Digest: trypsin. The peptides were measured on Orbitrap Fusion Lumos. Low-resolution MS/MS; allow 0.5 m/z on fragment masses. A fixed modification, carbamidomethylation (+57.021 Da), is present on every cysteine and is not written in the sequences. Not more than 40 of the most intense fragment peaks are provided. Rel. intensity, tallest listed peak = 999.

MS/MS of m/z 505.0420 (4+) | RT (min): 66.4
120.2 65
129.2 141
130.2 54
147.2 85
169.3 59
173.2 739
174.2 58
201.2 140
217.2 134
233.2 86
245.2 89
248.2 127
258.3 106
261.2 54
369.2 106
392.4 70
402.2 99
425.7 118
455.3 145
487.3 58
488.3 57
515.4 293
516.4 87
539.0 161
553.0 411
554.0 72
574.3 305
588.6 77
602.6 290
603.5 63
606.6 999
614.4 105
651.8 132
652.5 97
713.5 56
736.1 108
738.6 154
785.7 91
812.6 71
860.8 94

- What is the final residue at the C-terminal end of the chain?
  Lysine, i.e. K.

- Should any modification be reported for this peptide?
  None to report.

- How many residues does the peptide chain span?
  Length: 19 residues.

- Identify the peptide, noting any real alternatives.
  {"SLPPFSAIKPEHVVPAVTK": 0.99}

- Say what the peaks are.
  y1 = 147.2, y2 = 248.2, y5 = 515.4, y5++ = 258.3, y6 = 614.4, y7 = 713.5, y8++ = 425.7, y10++ = 539.0, y14++ = 738.6, y16++ = 860.8, y16+++ = 574.3, y17+++ = 606.6, b2 = 201.2, y1-H2O = 129.2, a2 = 173.2, imm F = 120.2, y5 isotope = 516.4

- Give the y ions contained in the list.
  y1, y2, y5, y6, y7, y8, y10, y14, y16 and y17.

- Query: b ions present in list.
  b2.

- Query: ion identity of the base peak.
  At m/z 606.6: y17+++, corresponding to the last 17 residues (PPFSAIKPEHVVPAVTK), charge 3+.